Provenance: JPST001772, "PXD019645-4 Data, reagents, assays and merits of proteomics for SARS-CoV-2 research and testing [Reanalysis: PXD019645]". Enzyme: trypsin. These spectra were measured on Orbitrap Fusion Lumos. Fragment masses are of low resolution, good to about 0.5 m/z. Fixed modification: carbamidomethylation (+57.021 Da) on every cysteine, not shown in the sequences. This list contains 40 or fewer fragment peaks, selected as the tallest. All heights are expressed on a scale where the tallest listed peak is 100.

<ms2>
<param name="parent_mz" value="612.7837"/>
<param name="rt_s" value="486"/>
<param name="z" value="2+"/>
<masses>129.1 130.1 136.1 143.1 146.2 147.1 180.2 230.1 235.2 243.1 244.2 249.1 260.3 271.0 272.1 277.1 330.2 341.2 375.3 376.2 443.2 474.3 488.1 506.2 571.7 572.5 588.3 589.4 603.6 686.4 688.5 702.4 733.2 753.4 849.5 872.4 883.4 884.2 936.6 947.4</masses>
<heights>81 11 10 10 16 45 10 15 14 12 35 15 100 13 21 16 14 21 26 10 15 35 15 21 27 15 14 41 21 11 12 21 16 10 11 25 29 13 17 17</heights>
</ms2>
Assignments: y1 (147.1), y2 (260.3), y3 (375.3), y4 (474.3), y5 (589.4), y6 (702.4), y7 (849.5), y8 (936.6), y1-H2O (129.1), b2-H2O (271.0), b2-NH3 (272.1), b4-NH3 (506.2), b6-H2O (733.2), b8-H2O (947.4), precursor-H2O 2+ (603.6)
Likeliest peptide: QCSM[Oxidation]LDVDLK (confidence 0.99)
Chemical formula: C49H85N13O19S2
Matched intensity: 55%
Backbone bonds with an ion: 8 of 9
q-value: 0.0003
Neutral mass: 1223.553 Da
Order not shown by the fragments: Q1-C2